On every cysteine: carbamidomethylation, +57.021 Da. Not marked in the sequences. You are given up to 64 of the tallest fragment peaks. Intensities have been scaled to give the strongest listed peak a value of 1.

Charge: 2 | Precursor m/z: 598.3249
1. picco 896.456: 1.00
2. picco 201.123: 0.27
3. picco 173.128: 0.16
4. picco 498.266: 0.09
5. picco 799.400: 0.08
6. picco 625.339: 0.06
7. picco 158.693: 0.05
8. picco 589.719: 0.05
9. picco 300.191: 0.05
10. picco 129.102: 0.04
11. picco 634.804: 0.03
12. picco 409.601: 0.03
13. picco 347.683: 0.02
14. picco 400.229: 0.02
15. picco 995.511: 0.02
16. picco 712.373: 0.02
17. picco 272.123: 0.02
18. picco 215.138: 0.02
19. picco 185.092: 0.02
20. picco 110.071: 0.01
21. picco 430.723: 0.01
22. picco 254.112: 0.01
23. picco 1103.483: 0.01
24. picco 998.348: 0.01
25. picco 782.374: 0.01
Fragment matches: 400.229 y3; 625.339 y5; 712.373 y6; 799.400 y7; 896.456 y8; 498.266 y9(2+); 201.123 b2; 300.191 b3; 347.683 y6-18(2+); 782.374 y7-17; 173.128 a2; 185.092 internal PS; 254.112 internal PSS-18; 272.123 internal PSS
Proposed sequence: SIVPSSPQPQR
Assignment confidence: 99%
Modifications: none
Elemental formula: C51H86N16O17
Calculated mass: 1194.6357 Da
Precursor error: -0.4 ppm
Cleavages seen: 6 of 10
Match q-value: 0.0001
From protein: Stromal interaction molecule 2 (STIM2, Q9P246)
Protein positions: 518-528
Taxon: Homo sapiens
Precursor neutral mass: 1194.635 Da
Order not shown by the fragments: S1-I2, P7-Q8, P9-R11

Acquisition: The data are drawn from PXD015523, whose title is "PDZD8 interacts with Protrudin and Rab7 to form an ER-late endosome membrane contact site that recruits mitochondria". The sample was sourced from Homo sapiens. Recorded for this sample: strain: HCT116; material: cells; treatment: DSP crosslinking; extract: immunoprecipitation, on-bead tryptic digest. The enzyme used for digestion was trypsin. The instrument was Q Exactive Plus. The peak lists were processed by MaxQuant, which moves fragments of known charge to their 1+ m/z.